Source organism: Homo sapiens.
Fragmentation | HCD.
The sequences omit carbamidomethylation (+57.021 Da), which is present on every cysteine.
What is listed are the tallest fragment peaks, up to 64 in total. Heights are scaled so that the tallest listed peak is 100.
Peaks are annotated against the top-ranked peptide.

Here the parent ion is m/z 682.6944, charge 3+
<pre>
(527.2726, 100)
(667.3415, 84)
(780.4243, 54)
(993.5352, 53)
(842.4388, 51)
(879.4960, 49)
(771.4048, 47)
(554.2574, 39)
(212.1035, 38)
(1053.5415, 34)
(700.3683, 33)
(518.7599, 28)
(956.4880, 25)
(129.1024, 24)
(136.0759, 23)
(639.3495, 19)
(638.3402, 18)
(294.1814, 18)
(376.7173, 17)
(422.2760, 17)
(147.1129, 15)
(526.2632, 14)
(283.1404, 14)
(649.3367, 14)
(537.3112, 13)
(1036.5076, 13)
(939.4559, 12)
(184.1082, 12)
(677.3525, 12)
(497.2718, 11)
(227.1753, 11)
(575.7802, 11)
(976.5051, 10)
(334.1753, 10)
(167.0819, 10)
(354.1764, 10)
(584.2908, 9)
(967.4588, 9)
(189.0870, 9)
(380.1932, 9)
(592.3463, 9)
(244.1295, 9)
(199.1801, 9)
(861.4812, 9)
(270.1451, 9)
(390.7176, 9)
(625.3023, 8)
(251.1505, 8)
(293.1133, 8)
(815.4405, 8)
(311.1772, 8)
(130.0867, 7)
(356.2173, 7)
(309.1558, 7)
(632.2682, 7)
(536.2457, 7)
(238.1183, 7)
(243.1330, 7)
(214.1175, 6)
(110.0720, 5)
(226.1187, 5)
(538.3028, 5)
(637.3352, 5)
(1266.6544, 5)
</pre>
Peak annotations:
y1	147.1129
y2	294.1814
y3	422.2760
y4	537.3112
y5	700.3683
y6	771.4048
y7	842.4388
y8	956.4880
y9	1053.5415
y9++	527.2726
y10++	584.2908
y11	1266.6544
y14++	815.4405
b2	189.0870
b5	554.2574
b6	667.3415
b6++	334.1753
b7	780.4243
b7++	390.7176
b8	879.4960
b9	993.5352
b9++	497.2718
b12++	638.3402
y1-H2O	129.1024
y1-NH3	130.0867
y8-NH3	939.4559
y9-NH3	1036.5076
y9-NH3++	518.7599
y10-NH3++	575.7802
b3-H2O	270.1451
b5-H2O	536.2457
b6-H2O	649.3367
b8-H2O	861.4812
b9-NH3	976.5051
a5	526.2632
a6	639.3495
int(NP-CO)	184.1082
int(II-CO)	199.1801
int(NP)	212.1035
int(VN)	214.1175
int(II)	227.1753
int(DK)	244.1295
int(HI)	251.1505
int(PNA)	283.1404
int(PNAA)	354.1764
int(EHI)	380.1932
int(PNAAYD)	632.2682
imm H	110.0720
imm Y	136.0759
Possible identities:
* TSVEHIIVNPNAAYDKFK | 99%
PTMs: none; Chemical formula: C93H144N24O28; Intensity explained: 90%; Bond coverage: 15 of 17; Organism: Homo sapiens; Residues whose order the peaks leave open: T1-S2, V3-E4